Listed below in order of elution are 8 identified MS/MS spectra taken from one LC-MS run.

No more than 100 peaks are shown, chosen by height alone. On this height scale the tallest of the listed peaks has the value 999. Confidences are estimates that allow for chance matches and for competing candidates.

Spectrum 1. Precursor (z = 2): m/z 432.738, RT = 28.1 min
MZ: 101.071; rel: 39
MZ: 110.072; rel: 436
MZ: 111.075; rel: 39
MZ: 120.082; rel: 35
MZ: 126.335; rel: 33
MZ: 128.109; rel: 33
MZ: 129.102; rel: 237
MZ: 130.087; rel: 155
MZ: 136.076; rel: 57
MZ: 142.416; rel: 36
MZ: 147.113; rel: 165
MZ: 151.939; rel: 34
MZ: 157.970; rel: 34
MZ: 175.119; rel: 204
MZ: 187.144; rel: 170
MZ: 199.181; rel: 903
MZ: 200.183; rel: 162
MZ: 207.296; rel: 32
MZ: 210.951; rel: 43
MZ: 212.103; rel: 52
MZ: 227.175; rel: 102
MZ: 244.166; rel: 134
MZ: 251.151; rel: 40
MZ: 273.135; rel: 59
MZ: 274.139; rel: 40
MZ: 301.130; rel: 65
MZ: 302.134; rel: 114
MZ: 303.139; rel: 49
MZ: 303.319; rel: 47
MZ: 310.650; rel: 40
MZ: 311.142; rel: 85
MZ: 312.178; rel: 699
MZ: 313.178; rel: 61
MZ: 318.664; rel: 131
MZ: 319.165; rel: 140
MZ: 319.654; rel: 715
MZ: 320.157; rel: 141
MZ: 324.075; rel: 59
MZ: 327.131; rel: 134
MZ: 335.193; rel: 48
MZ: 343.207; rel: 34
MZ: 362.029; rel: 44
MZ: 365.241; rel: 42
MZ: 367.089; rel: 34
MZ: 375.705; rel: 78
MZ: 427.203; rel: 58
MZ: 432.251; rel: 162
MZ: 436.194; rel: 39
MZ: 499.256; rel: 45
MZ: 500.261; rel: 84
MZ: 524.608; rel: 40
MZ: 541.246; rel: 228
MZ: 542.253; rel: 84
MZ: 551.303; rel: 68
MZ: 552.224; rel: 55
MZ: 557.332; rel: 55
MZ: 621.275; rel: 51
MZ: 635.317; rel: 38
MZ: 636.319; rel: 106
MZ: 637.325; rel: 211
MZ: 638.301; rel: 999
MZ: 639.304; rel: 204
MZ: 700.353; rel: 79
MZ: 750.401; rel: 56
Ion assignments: 175.119 is y1+ +R | 312.178 is y2+ +H | 427.203 is y3+ +D | 541.246 is y4+ +N | 638.301 is y5+ +P | 319.654 is y5++ | 227.175 is b2+ +LL | 621.275 is y5-NH3+ | 310.650 is y5-H2O++ | 311.142 is y5-NH3++ | 199.181 is a2+ | 212.103 is internal-PN | 327.131 is internal-PND | 110.072 is immonium H | 111.075 is immonium H M+1 | 200.183 is a2+ M+1 | 313.178 is y2+ M+1 | 320.157 is y5++ M+1 | 542.253 is y4+ M+1 | 639.304 is y5+ M+1
Hits:
* LLPNDHR - 99%
PTMs: none | Elemental formula: C37H61N13O11 | Intensity explained: 62%

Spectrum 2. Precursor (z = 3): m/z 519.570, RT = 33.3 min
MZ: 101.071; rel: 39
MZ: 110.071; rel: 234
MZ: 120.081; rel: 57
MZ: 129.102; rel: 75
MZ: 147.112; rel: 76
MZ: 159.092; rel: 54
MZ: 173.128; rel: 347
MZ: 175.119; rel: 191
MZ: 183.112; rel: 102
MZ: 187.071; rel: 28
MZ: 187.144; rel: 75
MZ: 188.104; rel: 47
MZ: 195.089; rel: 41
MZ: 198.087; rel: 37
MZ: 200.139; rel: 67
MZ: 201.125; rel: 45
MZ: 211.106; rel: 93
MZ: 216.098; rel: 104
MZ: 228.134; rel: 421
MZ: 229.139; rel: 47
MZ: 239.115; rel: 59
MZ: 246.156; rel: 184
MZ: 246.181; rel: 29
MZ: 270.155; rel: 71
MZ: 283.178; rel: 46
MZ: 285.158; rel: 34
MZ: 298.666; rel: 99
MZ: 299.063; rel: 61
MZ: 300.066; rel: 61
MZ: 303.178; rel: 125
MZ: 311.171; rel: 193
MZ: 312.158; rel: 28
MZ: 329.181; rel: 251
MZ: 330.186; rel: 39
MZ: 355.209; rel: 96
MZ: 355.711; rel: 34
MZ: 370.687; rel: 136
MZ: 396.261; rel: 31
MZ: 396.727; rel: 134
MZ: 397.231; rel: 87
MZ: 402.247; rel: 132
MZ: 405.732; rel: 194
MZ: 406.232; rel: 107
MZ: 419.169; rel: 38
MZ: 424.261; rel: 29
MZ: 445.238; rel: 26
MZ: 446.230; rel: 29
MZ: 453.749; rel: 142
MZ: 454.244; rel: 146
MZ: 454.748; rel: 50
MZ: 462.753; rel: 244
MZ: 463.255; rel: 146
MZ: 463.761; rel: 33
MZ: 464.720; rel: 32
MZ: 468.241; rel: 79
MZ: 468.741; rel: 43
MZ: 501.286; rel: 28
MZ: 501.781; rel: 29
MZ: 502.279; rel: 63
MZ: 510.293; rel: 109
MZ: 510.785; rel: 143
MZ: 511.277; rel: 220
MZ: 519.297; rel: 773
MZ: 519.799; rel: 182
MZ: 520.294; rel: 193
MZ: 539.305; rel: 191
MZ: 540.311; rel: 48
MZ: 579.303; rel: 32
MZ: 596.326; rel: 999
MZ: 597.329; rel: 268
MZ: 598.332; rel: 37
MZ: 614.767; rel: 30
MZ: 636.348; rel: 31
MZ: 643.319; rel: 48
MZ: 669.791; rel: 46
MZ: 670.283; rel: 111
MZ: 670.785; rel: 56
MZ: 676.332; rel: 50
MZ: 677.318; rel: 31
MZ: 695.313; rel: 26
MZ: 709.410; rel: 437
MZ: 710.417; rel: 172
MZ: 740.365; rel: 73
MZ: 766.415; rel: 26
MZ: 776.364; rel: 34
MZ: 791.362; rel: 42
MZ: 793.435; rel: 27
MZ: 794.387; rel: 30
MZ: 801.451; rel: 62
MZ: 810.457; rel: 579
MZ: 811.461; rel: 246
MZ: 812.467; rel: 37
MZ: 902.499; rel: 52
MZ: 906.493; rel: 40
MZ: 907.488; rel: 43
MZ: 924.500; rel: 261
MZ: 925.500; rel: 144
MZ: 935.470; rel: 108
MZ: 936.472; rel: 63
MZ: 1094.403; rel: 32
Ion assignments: 175.119 is y1+ +R | 246.156 is y2+ +A | 676.332 is y6+ | 791.362 is y7+ +D | 464.720 is y8++ +H | 614.767 is y11++ +NGE | 201.125 is b2+ +SI | 329.181 is b3+ +Q | 669.791 is y12-H2O++ | 670.283 is y12-NH3++ | 183.112 is b2-H2O+ | 311.171 is b3-H2O+ | 312.158 is b3-NH3+ | 173.128 is a2+ | 101.071 is immonium Q | 110.071 is immonium H | 330.186 is b3+ M+1 | 670.785 is y12-NH3++ M+1
Hits:
* SIQNGEHDSVEDAR - 98%
PTMs: none | Elemental formula: C61H97N21O27 | Intensity explained: 17%

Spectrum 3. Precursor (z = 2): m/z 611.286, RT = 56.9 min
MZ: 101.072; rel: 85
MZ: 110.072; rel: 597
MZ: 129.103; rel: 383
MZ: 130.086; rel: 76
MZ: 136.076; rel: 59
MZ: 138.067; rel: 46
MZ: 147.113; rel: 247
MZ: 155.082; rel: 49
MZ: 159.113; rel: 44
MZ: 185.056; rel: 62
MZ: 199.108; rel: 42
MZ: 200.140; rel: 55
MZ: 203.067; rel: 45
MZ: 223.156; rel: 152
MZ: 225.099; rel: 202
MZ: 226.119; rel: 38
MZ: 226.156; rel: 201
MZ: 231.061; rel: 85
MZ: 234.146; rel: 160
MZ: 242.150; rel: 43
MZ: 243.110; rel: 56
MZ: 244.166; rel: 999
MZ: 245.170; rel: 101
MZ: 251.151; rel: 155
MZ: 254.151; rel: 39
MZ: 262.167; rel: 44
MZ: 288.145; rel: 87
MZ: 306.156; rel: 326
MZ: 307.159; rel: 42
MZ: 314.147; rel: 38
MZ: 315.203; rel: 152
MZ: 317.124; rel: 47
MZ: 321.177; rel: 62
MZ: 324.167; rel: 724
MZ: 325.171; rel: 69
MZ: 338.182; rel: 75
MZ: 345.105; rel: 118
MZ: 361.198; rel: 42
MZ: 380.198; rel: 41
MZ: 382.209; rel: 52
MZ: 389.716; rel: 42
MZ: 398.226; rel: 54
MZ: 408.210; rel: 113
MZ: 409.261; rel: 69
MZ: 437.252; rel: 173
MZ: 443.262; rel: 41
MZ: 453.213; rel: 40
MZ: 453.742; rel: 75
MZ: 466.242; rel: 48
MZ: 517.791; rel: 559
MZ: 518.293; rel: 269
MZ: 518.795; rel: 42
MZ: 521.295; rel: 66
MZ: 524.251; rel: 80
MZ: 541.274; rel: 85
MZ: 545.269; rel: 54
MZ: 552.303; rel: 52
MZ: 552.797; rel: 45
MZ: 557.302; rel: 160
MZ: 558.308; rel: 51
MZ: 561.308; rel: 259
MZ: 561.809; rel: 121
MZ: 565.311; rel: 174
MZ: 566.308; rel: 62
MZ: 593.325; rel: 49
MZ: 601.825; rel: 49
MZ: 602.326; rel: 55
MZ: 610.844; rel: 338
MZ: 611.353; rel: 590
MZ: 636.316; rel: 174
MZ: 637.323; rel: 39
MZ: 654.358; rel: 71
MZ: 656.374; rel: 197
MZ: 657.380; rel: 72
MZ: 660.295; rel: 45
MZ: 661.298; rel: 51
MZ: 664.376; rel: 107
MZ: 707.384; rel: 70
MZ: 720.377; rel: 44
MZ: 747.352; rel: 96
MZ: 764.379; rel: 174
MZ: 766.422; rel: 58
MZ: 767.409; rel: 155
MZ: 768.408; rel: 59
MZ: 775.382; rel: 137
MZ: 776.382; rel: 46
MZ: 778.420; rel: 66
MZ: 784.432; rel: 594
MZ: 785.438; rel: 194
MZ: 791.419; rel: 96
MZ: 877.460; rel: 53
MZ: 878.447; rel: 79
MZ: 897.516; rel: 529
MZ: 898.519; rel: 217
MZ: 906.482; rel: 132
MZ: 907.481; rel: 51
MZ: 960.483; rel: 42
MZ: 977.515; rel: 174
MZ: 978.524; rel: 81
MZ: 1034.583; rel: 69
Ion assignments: 147.113 is y1+ +K | 234.146 is y2+ +S | 321.177 is y3+ +S | 408.210 is y4+ +S | 521.295 is y5+ +L | 636.316 is y6+ +D | 764.379 is y7+ +Q | 877.460 is y8+ +L | 231.061 is b2+ +DD | 345.105 is b3+ +N | 129.103 is y1-H2O+ | 130.086 is y1-NH3+ | 747.352 is y7-NH3+ | 203.067 is a2+ | 101.072 is immonium Q | 637.323 is y6+ M+1
Hits:
* DDNLQDLSSSK - 90%
PTMs: none | Elemental formula: C48H80N14O23 | Intensity explained: 14%

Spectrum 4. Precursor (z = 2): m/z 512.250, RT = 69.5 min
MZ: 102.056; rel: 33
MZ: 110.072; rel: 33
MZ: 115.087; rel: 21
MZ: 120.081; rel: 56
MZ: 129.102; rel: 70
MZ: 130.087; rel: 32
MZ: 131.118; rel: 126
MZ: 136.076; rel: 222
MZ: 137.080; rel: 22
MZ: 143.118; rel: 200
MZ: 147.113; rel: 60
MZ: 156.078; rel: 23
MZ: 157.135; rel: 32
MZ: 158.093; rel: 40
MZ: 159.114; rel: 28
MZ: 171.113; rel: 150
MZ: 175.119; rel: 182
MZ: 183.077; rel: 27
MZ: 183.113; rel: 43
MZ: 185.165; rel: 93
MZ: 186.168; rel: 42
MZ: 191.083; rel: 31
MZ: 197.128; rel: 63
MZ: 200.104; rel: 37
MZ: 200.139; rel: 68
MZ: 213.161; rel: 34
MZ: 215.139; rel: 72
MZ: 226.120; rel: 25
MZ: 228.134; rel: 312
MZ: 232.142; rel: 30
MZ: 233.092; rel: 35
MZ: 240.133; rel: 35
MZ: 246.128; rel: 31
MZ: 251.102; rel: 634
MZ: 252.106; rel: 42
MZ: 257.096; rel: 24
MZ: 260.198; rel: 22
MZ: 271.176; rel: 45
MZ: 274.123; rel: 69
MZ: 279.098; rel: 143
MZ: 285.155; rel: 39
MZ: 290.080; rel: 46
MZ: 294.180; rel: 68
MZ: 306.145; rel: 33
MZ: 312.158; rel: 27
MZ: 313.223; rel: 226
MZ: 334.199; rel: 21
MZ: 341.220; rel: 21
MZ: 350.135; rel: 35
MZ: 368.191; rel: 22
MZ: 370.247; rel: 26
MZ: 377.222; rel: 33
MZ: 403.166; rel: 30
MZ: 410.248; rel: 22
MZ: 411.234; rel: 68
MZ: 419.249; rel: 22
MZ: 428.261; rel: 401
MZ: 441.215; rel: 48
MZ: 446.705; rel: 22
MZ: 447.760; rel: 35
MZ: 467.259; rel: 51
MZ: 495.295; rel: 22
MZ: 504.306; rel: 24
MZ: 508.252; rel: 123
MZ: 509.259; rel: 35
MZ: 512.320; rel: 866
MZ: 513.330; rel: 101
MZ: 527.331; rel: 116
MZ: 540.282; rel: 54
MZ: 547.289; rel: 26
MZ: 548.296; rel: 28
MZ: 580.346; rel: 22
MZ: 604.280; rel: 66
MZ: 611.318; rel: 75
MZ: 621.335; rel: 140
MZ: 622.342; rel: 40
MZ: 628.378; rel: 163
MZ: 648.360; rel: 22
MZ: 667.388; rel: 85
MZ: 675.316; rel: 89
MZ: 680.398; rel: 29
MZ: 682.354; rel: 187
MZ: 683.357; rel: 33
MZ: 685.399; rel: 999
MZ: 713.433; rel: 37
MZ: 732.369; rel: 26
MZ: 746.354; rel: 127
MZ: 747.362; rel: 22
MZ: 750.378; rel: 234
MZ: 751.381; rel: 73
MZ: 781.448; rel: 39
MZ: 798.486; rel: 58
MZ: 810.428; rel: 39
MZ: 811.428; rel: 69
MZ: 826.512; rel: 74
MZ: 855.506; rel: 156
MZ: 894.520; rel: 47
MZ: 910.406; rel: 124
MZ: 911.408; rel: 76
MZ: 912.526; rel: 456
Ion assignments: 175.119 is y1+ +R | 508.252 is y4+ +GFE | 621.335 is y5+ +L | 750.378 is y6+ +E | 910.406 is y7+ +C[+57.0215] | 274.123 is b2+ +LC[+57.0215] | 403.166 is b3+ +E | 158.093 is y1-NH3+ | 732.369 is y6-H2O+ | 446.705 is y7-H2O++ | 246.128 is a2+ | 102.056 is immonium E | 120.081 is immonium F | 509.259 is y4+ M+1 | 622.342 is y5+ M+1 | 751.381 is y6+ M+1 | 911.408 is y7+ M+1
Hits:
* LC[+57.0215]ELGFER - 90%
PTMs: carbamidomethylation on C2 | Elemental formula: C44H70N12O14S | Intensity explained: 14%

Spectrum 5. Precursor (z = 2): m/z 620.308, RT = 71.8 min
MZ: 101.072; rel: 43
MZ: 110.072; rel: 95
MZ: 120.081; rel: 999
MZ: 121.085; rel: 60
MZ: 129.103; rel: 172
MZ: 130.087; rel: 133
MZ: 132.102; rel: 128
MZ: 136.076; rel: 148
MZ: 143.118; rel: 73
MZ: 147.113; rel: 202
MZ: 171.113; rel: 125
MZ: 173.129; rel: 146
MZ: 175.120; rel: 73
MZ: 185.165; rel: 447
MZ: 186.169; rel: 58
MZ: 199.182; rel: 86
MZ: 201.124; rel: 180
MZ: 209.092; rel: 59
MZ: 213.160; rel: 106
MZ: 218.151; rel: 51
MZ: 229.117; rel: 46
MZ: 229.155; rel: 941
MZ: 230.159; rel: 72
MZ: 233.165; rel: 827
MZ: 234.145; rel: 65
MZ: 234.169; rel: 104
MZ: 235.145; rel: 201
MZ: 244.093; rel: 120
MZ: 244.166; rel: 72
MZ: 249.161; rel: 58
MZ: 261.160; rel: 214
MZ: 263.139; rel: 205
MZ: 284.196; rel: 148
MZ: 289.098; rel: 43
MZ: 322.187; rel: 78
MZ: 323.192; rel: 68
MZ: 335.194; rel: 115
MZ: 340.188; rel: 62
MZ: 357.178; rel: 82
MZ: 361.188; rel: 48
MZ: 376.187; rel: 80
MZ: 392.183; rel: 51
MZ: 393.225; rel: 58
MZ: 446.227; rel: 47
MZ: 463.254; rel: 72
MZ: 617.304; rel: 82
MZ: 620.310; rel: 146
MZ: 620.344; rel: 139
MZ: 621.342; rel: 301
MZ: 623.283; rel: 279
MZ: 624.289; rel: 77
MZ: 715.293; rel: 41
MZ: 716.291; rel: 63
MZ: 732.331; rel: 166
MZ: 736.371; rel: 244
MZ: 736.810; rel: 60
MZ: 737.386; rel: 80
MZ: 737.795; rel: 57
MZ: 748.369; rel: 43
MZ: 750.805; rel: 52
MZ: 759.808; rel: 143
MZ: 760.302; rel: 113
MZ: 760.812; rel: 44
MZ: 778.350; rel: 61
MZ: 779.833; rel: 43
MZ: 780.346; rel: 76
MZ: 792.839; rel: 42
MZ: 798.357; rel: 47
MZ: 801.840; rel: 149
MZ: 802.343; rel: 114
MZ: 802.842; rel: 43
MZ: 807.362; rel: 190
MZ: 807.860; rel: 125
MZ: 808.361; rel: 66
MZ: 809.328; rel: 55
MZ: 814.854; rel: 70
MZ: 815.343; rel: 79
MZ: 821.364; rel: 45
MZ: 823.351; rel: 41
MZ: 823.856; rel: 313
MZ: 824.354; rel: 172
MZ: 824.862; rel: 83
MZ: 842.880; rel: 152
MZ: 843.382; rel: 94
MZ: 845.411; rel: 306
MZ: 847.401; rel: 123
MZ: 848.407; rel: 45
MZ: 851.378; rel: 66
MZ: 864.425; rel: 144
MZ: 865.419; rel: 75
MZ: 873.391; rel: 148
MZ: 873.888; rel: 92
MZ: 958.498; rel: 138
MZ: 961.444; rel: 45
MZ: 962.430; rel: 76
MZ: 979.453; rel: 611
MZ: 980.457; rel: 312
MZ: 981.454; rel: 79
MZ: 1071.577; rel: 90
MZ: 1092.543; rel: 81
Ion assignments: 147.113 is y1+ +K | 234.145 is y2+ +S | 335.194 is y3+ +T | 463.254 is y4+ +Q | 623.283 is y5+ +C[+57.0215] | 736.371 is y6+ +L | 864.425 is y7+ +Q | 979.453 is y8+ +D | 1092.543 is y9+ +L | 261.160 is b2+ +FL | 376.187 is b3+ +D | 129.103 is y1-H2O+ | 130.087 is y1-NH3+ | 446.227 is y4-NH3+ | 847.401 is y7-NH3+ | 961.444 is y8-H2O+ | 962.430 is y8-NH3+ | 233.165 is a2+ | 620.310 is parent++ | 357.178 is internal-LDQ | 101.072 is immonium Q | 120.081 is immonium F | 121.085 is immonium F M+1 | 234.169 is a2+ M+1 | 624.289 is y5+ M+1 | 848.407 is y7-NH3+ M+1 | 980.457 is y8+ M+1 | 981.454 is y8+ M+2
Hits:
* FLDQLC[+57.0215]QTSK - 99%
PTMs: carbamidomethylation on C6 | Elemental formula: C53H86N14O18S | Intensity explained: 39%

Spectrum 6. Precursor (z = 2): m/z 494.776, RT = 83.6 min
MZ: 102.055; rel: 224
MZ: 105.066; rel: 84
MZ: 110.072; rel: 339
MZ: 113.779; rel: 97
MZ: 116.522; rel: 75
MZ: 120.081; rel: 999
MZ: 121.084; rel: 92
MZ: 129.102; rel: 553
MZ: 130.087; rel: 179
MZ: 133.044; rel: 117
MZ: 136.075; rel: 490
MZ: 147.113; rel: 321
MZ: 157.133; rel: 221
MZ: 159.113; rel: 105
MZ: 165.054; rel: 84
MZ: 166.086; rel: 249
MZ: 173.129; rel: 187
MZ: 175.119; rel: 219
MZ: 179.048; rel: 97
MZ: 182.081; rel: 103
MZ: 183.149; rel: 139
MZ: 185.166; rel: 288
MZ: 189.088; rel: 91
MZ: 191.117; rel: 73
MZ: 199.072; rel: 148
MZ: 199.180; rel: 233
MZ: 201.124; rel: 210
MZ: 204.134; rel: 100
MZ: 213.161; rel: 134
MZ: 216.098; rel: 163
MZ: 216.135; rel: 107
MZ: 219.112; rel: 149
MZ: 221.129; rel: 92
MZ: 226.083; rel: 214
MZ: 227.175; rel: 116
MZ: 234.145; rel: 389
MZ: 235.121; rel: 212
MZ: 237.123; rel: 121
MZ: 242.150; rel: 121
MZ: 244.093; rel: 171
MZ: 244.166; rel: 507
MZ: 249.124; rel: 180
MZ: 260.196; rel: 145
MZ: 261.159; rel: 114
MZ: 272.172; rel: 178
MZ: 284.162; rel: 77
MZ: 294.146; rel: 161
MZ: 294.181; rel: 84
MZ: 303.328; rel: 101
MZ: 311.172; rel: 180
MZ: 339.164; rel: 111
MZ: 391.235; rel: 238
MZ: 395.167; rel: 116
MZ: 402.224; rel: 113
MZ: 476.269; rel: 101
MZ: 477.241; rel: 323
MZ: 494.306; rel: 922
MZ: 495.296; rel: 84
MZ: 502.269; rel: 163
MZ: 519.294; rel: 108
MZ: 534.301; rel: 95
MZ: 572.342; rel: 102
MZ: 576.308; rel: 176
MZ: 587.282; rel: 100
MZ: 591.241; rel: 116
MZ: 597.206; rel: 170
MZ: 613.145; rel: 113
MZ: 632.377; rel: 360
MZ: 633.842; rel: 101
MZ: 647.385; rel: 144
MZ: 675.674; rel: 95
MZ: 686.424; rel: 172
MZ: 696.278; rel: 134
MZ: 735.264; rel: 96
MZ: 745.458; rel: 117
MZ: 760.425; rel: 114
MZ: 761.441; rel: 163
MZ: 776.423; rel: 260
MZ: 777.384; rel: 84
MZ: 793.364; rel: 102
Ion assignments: 147.113 is y1+ +K | 244.166 is y2+ +P | 391.235 is y3+ +F | 519.294 is y4+ +Q | 632.377 is y5+ +L | 745.458 is y6+ +I | 244.093 is b2+ +EN | 129.102 is y1-H2O+ | 130.087 is y1-NH3+ | 502.269 is y4-NH3+ | 226.083 is b2-H2O+ | 339.164 is b3-H2O+ | 102.055 is a1+ | 216.098 is a2+ | 120.081 is immonium F | 121.084 is immonium F M+1
Hits:
* ENILQFPK - 99%
PTMs: none | Elemental formula: C46H73N11O13 | Intensity explained: 30%

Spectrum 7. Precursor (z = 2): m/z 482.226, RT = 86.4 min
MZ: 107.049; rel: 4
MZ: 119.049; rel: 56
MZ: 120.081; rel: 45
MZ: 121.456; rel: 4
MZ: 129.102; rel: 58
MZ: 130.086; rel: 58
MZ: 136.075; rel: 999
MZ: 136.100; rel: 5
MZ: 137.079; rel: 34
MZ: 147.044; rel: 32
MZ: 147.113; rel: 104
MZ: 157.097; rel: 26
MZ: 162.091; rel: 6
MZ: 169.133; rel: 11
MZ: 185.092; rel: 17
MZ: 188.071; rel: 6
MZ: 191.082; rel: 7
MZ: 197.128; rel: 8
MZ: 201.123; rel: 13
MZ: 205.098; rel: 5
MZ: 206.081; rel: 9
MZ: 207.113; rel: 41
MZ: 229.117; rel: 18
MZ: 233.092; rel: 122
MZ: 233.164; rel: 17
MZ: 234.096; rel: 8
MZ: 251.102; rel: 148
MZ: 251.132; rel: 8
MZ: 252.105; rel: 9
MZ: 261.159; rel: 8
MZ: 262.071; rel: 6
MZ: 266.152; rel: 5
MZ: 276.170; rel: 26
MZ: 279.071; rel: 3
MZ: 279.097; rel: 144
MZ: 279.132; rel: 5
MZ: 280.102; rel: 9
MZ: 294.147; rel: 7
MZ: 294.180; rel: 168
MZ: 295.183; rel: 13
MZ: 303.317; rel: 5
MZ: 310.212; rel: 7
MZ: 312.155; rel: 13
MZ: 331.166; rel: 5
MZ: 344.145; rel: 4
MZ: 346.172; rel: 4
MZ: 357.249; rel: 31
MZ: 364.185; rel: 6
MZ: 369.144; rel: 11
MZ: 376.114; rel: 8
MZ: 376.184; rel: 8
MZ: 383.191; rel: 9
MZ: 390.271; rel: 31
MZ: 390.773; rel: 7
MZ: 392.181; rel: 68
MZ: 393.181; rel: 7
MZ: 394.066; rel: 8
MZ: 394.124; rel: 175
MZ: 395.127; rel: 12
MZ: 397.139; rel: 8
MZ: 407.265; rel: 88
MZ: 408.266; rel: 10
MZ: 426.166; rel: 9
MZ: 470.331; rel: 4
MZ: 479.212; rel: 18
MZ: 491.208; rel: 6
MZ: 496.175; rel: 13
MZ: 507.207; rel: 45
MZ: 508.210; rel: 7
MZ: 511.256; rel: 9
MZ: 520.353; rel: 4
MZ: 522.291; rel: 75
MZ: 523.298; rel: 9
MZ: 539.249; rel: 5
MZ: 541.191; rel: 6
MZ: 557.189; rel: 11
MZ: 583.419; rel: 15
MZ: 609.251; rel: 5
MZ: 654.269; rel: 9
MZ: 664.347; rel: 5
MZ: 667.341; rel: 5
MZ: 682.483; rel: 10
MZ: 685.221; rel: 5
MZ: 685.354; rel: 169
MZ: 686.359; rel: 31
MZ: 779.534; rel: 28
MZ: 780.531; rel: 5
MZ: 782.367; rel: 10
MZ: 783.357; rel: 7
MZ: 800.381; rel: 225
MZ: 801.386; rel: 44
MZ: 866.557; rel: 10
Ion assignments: 147.113 is y1+ +K | 294.180 is y2+ +F | 407.265 is y3+ +L | 522.291 is y4+ +D | 685.354 is y5+ +Y | 800.381 is y6+ +D | 279.097 is b2+ +YD | 557.189 is b4+ +YD | 129.102 is y1-H2O+ | 130.086 is y1-NH3+ | 276.170 is y2-H2O+ | 667.341 is y5-H2O+ | 782.367 is y6-H2O+ | 783.357 is y6-NH3+ | 392.181 is y6-NH3++ | 251.102 is a2+ | 201.123 is internal-DL-CO | 229.117 is internal-DL | 233.164 is internal-LF-CO | 261.159 is internal-LF | 376.184 is internal-DLF | 394.124 is internal-DYD | 507.207 is internal-DYDL | 539.249 is internal-YDLF | 120.081 is immonium F | 136.075 is immonium Y | 137.079 is immonium Y M+1 | 252.105 is a2+ M+1 | 280.102 is b2+ M+1 | 295.183 is y2+ M+1 | 395.127 is internal-DYD M+1 | 408.266 is y3+ M+1 | 508.210 is internal-DYDL M+1 | 523.298 is y4+ M+1 | 686.359 is y5+ M+1 | 801.386 is y6+ M+1
Hits:
* YDYDLFK - 99%
PTMs: none | Elemental formula: C47H62N8O14 | Intensity explained: 80%

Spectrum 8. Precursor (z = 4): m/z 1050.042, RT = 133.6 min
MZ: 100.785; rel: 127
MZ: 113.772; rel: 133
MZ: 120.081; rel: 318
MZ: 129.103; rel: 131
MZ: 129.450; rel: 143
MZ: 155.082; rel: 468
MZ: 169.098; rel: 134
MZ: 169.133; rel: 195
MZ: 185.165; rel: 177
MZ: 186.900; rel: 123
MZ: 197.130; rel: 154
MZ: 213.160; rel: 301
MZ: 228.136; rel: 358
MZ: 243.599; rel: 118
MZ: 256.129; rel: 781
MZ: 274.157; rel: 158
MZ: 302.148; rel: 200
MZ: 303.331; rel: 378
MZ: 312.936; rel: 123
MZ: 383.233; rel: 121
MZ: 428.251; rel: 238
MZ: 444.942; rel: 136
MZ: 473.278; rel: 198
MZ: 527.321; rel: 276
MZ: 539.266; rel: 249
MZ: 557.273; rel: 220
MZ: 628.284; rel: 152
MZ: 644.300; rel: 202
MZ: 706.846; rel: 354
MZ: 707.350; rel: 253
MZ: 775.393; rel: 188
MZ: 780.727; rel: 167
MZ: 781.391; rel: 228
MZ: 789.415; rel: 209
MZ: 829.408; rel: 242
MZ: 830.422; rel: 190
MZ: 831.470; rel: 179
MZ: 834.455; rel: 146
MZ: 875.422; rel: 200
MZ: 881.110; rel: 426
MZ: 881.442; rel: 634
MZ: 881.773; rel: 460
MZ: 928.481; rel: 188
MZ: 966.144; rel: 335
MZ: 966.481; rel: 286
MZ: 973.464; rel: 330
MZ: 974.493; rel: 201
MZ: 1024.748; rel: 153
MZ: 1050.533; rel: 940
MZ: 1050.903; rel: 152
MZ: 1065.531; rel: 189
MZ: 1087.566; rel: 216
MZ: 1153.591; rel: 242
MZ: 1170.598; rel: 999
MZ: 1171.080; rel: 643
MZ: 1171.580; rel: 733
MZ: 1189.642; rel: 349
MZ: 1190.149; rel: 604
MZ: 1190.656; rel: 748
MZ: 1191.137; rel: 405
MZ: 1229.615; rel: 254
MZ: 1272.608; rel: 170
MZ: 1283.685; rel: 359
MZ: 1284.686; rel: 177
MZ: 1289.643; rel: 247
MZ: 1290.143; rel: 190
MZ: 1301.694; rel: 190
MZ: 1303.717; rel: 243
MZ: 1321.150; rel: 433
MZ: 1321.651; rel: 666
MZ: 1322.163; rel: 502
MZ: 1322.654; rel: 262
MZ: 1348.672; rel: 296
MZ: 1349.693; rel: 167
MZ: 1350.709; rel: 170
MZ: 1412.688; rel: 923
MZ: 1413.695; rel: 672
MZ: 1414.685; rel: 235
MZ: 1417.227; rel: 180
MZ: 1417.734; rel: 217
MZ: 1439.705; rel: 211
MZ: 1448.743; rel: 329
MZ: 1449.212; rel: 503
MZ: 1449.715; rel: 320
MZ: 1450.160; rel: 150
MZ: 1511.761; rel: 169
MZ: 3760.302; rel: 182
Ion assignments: 973.464 is y8+ | 1412.688 is y12+ | 706.846 is y12++ | 1511.761 is y13+ +V | 1065.531 is y18++ | 1170.598 is y20++ +PL | 780.727 is y20+++ | 1272.608 is y22++ +GF | 1321.150 is y23++ +P | 881.110 is y23+++ | 1448.743 is y26++ +PGT | 966.144 is y26+++ | 213.160 is b2+ +VL | 428.251 is b4+ +TN | 527.321 is b5+ +V | 1087.566 is b10+ | 1301.694 is b12+ +TL | 129.103 is y1-H2O+ | 1439.705 is y26-H2O++ | 1283.685 is b12-H2O+ | 185.165 is a2+ | 256.129 is internal-PGT | 302.148 is internal-PGF | 557.273 is internal-PGTPGF | 120.081 is immonium F | 707.350 is y12++ M+1 | 881.442 is y23+++ M+1 | 881.773 is y23+++ M+2 | 966.481 is y26+++ M+1 | 1284.686 is b12-H2O+ M+1 | 1321.651 is y23++ M+1 | 1322.163 is y23++ M+2 | 1322.654 is y23++ M+3 | 1413.695 is y12+ M+1
Hits:
* VLTNVALDNFTLPGTPGFPLNNVYQVPVQDHNSM[+15.9949]DLLK - 90%
PTMs: oxidation on M34 | Elemental formula: C189H294N48O58S | Intensity explained: 47%

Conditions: Proteolysis was carried out with trypsin. The experiment used HCD for fragmentation.